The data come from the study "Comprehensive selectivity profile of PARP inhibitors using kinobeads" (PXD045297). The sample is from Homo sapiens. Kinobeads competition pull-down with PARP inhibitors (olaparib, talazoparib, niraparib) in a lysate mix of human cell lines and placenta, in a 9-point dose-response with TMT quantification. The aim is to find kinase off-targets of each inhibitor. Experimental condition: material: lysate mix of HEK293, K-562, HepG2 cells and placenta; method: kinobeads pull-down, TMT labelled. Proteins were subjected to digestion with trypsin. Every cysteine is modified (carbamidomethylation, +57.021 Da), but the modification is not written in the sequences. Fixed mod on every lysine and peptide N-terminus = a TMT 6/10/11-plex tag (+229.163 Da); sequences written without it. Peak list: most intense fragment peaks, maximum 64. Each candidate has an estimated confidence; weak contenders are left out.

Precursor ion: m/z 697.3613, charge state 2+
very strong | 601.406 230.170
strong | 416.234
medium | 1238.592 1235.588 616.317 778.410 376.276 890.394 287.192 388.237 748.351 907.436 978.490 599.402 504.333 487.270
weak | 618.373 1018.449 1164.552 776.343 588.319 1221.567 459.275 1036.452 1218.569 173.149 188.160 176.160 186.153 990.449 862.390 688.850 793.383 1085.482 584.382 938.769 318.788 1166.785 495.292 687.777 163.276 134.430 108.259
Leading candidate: AGEENCQK - 0.75; AGEECNQK - 0.15
The peaks leave doubt about the order of one residue pair.
Matched peaks for the leading candidate: {"intact tag": 230.17, "y1": 376.28, "a3": 459.28, "b3": 487.27, "y2": 504.33, "a4": 588.32, "b4": 616.32, "p-NH3^2": 688.85, "y4": 778.41, "a6": 862.39, "b6": 890.39, "y5": 907.44, "a7": 990.45, "b7": 1018.45}